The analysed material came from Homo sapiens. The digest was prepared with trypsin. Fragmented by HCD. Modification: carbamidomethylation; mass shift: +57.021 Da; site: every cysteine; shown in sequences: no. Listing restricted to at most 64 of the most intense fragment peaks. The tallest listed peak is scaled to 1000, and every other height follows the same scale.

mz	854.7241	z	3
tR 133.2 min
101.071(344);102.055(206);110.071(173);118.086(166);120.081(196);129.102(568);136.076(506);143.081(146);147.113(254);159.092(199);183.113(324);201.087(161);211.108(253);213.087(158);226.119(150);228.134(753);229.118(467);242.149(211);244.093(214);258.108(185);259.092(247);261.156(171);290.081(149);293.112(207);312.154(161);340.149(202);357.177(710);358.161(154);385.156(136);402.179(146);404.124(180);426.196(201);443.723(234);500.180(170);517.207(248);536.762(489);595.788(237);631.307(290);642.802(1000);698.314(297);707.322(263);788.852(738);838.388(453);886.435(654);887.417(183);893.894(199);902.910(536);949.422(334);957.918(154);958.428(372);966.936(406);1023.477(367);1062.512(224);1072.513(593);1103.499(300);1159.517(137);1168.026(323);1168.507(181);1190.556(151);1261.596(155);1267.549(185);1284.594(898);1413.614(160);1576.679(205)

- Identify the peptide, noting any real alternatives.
  LNECLQEVYEPDWPGRDEANK - very high, 99%

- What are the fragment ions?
  101.071,imm. Q
102.055,imm. E
129.102,y1-H2O
136.076,imm. Y
147.113,y1
159.092,imm. W
201.087,internal EA
211.108,b2-NH3
213.087,internal PD
228.134,b2
229.118,internal EV
242.149,internal LQ
244.093,internal NE
258.108,internal QE
261.156,y2
290.081,internal EC
293.112,internal YE
340.149,b3-NH3
357.177,b3
402.179,internal CLQ
404.124,internal NEC
443.723,y8++
500.180,b4-NH3
517.207,b4
536.762,y9++
642.802,y11++
698.314,y12-H2O++
707.322,y12++
788.852,y13++
838.388,y14++
886.435,y8
893.894,y15-H2O++
902.910,y15++
958.428,y16-NH3++
966.936,y16++
1023.477,y17++
1072.513,y9
1103.499,y18++
1159.517,y19-NH3++
1168.026,y19++
1267.549,y11-NH3
1284.594,y11
1576.679,y13

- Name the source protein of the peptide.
  Myc box-dependent-interacting protein 1 (BIN1, O00499), residues 82 to 102.